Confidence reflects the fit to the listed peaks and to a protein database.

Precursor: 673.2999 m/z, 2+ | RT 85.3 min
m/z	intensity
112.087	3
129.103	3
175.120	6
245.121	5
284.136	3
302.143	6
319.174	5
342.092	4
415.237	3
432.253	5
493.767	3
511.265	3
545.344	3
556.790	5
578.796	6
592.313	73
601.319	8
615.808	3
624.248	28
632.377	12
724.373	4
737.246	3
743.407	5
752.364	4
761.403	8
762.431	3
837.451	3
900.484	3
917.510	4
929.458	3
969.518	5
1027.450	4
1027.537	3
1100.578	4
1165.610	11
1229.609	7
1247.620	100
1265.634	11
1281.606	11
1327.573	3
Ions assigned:
m/z 175.120: y(1)
m/z 319.174: y(3)
m/z 545.344: y(5)
m/z 632.377: y(6)
m/z 415.237: y(4)-NH3
m/z 743.407: y(7)-H2O
m/z 1100.578: y(10)-H3PO4
m/z 929.458: b(8)-H3PO4
m/z 112.087: Imm-R-NH3
Call: M(+15.99)NS(+79.97)RESLLGSR
Certainty: confident
Modified residues: oxidation on M1 and phosphorylation on S3
Molecular formula: C49H89N18O22PS
Theoretical neutral mass: 1344.5857 Da
Error: -0.3 ppm
Bonds covered: 4 of 10
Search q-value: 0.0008
Measured neutral mass: 1344.585 Da

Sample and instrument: Sample details: organism: Physcomitrella patens. Digested with trypsin. The instrument in this experiment was TripleTOF 5600.